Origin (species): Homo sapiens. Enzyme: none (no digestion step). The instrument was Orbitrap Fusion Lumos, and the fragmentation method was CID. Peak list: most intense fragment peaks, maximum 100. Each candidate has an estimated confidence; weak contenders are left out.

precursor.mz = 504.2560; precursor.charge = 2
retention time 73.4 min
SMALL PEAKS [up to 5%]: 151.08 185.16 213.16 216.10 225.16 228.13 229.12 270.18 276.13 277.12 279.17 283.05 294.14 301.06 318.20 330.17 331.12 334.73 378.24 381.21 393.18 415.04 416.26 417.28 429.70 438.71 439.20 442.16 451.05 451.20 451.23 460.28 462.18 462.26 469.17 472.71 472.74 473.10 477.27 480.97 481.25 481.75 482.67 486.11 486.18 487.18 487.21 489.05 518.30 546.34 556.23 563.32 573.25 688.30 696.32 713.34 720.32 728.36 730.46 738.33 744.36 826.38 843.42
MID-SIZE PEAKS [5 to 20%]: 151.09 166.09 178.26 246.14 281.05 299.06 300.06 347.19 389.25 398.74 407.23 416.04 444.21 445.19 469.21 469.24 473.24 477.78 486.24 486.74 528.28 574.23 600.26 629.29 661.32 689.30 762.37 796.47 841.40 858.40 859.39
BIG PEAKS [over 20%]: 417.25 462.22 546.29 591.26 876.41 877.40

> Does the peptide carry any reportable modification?
No.

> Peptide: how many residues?
Length: 9 residues.

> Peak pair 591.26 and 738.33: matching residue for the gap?
The gap comes to 147.07. The residue that fits is phenylalanine (F), residue mass 147.07.

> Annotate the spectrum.
mz,ion
246.14,y2
347.19,y3
462.22,y4
591.26,y5
738.33,y6
270.18,b3
417.25,b4
546.29,b5
661.32,b6
762.37,b7
876.41,b8
228.13,y2-H2O
229.12,y2-NH3
330.17,y3-NH3
444.21,y4-H2O
445.19,y4-NH3
573.25,y5-H2O
574.23,y5-NH3
720.32,y6-H2O
528.28,b5-H2O
744.36,b7-H2O
858.40,b8-H2O
859.39,b8-NH3
389.25,a4
518.30,a5
216.10,int(TN)
277.12,int(FE)
331.12,int(DTN)

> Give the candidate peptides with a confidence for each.
VGLFEDTNL (99%)

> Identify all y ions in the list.
y2, y3, y4, y5 and y6.

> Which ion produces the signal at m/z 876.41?
m/z 876.41 is labelled b8, which refers to the first 8 residues (VGLFEDTN), charge 1+.

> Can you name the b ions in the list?
b3, b4, b5, b6, b7 and b8.